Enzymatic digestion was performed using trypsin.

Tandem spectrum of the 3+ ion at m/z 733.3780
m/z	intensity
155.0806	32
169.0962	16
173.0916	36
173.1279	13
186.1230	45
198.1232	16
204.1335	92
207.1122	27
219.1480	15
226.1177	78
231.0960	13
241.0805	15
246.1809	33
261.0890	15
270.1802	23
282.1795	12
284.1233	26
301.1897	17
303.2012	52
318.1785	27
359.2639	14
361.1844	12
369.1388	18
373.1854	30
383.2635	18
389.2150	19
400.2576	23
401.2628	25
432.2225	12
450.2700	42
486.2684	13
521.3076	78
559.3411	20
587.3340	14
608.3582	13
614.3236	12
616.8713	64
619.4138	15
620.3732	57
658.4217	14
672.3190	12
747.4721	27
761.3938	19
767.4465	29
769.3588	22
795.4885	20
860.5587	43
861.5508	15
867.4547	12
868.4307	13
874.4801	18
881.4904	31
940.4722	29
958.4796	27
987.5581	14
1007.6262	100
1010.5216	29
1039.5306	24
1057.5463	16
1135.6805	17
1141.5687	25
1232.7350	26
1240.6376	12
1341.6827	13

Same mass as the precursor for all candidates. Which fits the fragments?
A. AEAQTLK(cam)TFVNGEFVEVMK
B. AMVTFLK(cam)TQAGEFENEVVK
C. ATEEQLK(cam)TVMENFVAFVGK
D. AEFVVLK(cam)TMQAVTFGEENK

Option C.

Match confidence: 85%
Fragment matches: 204.13 [y2], 303.20 [y3], 450.27 [y4], 521.31 [y5], 620.37 [y6], 767.45 [y7], 881.49 [y8], 1010.52 [y9], 1141.57 [y10], 1240.64 [y11], 1341.68 [y12], 173.09 [b2], 672.32 [b6], 958.48 [b8], 1057.55 [b9], 186.12 [y2-H2O], 155.08 [b2-H2O], 284.12 [b3-H2O], 940.47 [b8-H2O], 1039.53 [b9-H2O], 318.18 [internal FVA], 361.18 [internal NFV], 400.26 [internal LK(cam)T], 432.22 [internal NFVA]